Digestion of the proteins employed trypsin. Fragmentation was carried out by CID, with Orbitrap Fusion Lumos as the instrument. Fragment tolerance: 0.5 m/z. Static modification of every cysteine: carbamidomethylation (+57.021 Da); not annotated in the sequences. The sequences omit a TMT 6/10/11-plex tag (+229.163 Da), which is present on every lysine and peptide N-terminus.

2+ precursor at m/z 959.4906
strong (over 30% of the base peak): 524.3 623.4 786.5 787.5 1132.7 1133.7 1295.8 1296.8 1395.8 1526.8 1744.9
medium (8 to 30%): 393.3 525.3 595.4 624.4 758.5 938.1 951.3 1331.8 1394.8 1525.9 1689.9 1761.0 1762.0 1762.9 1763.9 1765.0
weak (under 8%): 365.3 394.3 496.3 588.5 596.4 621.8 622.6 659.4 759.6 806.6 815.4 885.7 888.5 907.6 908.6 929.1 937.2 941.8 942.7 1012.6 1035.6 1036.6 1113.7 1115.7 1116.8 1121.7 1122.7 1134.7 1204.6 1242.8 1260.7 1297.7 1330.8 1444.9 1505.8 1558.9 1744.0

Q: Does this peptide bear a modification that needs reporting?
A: No, none to report.

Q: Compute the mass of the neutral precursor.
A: Mass (neutral) 1916.967 Da, computed as (m/z − 1.00728) × 2.

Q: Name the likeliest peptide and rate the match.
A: YMVYPQTFALNADR, secure

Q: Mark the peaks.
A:
mz,ion
1132.7,y10
623.4,b3
786.5,b4
524.3,b2
1295.8,y11
624.4,b3 iso1
393.3,b1
525.3,b2 iso1
1394.8,y12
595.4,a3
758.5,a4
1525.9,y13
365.3,a1
496.3,a2
659.4,y6
394.3,b1 iso1
806.6,y7
907.6,y8
1744.0,b13
1115.7,y10-17
1330.8,b9
1116.8,y10-17 iso1
1242.8,b8-17
588.5,y5
1035.6,y9

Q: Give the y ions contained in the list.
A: y5, y6, y7, y8, y9, y10, y11, y12 and y13.

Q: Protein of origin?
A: Large ribosomal subunit protein mL65 (MRPS30, Q9NP92), residues 91 to 104.